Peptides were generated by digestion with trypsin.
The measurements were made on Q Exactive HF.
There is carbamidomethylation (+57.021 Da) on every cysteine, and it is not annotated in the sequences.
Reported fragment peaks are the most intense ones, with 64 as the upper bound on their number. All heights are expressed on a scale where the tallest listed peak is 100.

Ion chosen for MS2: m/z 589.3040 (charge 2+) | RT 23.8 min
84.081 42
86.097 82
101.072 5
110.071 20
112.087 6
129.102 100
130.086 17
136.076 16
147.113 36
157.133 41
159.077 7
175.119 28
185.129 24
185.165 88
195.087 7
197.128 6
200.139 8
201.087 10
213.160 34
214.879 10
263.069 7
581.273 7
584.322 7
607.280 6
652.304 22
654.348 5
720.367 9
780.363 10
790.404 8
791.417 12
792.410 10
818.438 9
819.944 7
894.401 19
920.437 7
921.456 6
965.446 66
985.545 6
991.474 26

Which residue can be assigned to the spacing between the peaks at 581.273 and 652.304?
Gap 71.031: alanine (A), residue mass 71.037.

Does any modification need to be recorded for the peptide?
Negative.

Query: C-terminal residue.
R = arginine.

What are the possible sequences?
* VIANQAENYR	near certain

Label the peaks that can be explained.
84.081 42 unassigned
86.097 82 imm. L/I
101.072 5 imm. Q
110.071 20 unassigned
112.087 6 imm. R-NH3
129.102 100 unassigned
130.086 17 unassigned
136.076 16 imm. Y
147.113 36 unassigned
157.133 41 internal-IA-CO
159.077 7 unassigned
175.119 28 y(1)
185.129 24 internal-IA
185.165 88 a(2)
195.087 7 unassigned
197.128 6 unassigned
200.139 8 unassigned
201.087 10 internal-AE
213.160 34 b(2)
214.879 10 unassigned
263.069 7 unassigned
581.273 7 y(4)
584.322 7 unassigned
607.280 6 unassigned
652.304 22 y(5)
654.348 5 unassigned
720.367 9 unassigned
780.363 10 y(6)
790.404 8 unassigned
791.417 12 unassigned
792.410 10 unassigned
818.438 9 unassigned
819.944 7 unassigned
894.401 19 y(7)
920.437 7 unassigned
921.456 6 unassigned
965.446 66 y(8)
985.545 6 unassigned
991.474 26 unassigned

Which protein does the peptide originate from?
Nodal modulator 1 (100118729, A0A7M7H8G7), residues 1021 to 1030.